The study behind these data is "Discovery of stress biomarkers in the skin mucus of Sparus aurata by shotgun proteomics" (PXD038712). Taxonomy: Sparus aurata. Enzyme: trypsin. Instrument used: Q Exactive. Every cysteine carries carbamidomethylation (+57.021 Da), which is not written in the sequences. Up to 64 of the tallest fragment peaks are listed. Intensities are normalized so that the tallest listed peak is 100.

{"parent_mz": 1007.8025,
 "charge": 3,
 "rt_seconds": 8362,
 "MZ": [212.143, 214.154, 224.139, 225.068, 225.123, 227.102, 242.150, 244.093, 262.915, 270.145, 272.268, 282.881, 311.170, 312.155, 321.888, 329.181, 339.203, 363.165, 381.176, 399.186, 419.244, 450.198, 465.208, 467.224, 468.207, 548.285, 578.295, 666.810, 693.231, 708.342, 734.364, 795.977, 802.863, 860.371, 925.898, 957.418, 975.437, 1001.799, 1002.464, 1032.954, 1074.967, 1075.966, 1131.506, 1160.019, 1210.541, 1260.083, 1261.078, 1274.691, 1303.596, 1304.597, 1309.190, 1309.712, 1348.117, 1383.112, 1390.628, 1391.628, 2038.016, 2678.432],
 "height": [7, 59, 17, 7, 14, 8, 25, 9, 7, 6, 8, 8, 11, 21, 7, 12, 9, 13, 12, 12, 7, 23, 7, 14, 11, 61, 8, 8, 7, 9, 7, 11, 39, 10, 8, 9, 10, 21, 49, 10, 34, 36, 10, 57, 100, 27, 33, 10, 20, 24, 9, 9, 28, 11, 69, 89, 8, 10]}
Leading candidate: QLSSSVTGLSNVEDEYAQRYMDELMR
Conf.: 0.99
Theoretical neutral mass: 3020.3856 Da; Mass error: +0.0 ppm; Intensity explained: 55%; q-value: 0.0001; Source protein: IQ motif containing GTPase activating protein 1 (IQGAP1, A0A671W2W0); Species: Sparus aurata; Precursor neutral mass: 3020.386 Da; Order taken from the database: Q1-L2, S10-E13, E15-R19, Y20-D22, L24-R26
Assigned peaks:
| m/z | ion |
|---|---|
| 1210.541 | y20(2+) |
| 1390.628 | y24(2+) |
| 548.285 | y4 |
| 214.154 | a2 |
| 1160.019 | y19(2+) |
| 802.863 | y12(2+) |
| 1074.967 | y17(2+) |
| 1260.083 | y21(2+) |
| 242.150 | b2 |
| 1001.799 | precursor-18(3+) |
| 312.155 | b3-17 |
| 1303.596 | y22(2+) |
| 224.139 | b2-18 |
| 225.123 | b2-17 |
| 363.165 | int YAQ |
| 399.186 | b4-17 |
| 329.181 | b3 |
| 311.170 | b3-18 |
| 860.371 | y13(2+) |
| 1131.506 | y18(2+) |
| 957.418 | y7 |
| 419.244 | y3 |